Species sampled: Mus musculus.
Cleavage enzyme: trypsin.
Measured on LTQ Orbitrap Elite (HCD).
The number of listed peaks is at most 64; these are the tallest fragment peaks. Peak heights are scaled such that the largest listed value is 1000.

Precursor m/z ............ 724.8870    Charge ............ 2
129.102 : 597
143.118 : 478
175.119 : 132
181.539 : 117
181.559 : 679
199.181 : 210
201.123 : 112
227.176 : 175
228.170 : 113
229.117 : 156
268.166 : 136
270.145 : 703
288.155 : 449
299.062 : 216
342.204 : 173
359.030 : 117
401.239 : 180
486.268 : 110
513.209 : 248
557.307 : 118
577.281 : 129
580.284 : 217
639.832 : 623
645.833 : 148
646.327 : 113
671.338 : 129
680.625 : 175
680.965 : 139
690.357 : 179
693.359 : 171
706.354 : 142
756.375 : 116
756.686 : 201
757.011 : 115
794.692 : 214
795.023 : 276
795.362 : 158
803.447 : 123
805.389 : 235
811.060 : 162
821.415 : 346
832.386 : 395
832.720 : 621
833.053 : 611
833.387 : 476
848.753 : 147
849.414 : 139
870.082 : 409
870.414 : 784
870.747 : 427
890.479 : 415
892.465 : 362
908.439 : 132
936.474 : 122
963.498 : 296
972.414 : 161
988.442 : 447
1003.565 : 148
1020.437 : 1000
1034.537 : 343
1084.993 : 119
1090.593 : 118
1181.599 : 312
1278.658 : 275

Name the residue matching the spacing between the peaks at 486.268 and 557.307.
Taking the difference yields 71.039, in agreement with alanine (A), residue mass 71.037.

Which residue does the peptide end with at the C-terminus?
The residue is arginine (R).

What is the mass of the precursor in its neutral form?
1447.759 Da, from (m/z − 1.00728) × 2.

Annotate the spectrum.
175.119,y1 +R
580.284,y5
693.359,y6 +I
821.415,y7 +Q
892.465,y8 +A
963.498,y9 +A
1034.537,y10 +A
1181.599,y11 +F
1278.658,y12 +P
639.832,y12 2+
268.166,b2 +[+57.0215]-LP
486.268,b4 +FA
557.307,b5 +A
143.118,a1

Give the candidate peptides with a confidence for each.
[+57.0215]-LPFAAAQIGNSFR (prob. 85%)

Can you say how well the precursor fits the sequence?
The error is +1.6 ppm relative to the theoretical m/z of 724.8859.